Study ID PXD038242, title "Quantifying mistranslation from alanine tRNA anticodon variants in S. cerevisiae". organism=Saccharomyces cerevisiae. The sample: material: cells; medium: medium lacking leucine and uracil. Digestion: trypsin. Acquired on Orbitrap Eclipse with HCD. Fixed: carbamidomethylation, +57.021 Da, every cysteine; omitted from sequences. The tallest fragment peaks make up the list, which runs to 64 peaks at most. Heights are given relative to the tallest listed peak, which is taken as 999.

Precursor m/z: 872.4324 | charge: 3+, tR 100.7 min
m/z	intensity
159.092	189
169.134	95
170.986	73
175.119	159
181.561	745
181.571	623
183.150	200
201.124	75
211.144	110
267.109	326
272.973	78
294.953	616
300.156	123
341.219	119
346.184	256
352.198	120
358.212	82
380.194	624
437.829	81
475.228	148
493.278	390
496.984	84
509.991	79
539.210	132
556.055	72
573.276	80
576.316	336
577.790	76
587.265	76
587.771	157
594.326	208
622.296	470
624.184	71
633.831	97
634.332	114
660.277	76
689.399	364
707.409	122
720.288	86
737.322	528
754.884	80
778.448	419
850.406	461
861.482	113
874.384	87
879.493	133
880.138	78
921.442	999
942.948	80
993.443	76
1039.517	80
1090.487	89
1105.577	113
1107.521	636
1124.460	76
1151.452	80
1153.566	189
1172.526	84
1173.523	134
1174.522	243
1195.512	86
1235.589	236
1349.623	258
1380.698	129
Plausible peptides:
* [Acetyl]-SHLITLATCNLNQWALDFEGNR | almost certain, 99%
Modified residues: acetylation on the N-terminus | Calculated mass: 2614.2598 Da | Mass error: +5.9 ppm | Bonds covered: 19 of 21 | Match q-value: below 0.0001 | Protein: Glutamine-dependent NAD(+) synthetase (QNS1, P38795) | Protein's organism: Saccharomyces cerevisiae | Stretches of unproven order: S1-H2, G20-N21
Ion assignments: {"y1": 175.12, "y3": 346.18, "y4": 475.23, "y5": 622.30, "y6": 737.32, "y7": 850.41, "y8": 921.44, "y9": 1107.52, "y10": 1235.59, "y11": 1349.62, "b2": 267.11, "b3": 380.19, "b4": 493.28, "b5": 594.33, "b6": 707.41, "b7": 778.45, "b8": 879.49, "b9": 1039.52, "b10": 1153.57, "b11++": 633.83, "b12": 1380.70, "b13++": 754.88, "y9-NH3": 1090.49, "b5-H2O": 576.32, "b6-H2O": 689.40, "b8-H2O": 861.48, "a3": 352.20, "internal ALD": 300.16, "Imm-W": 159.09, "b11++ isotope": 634.33}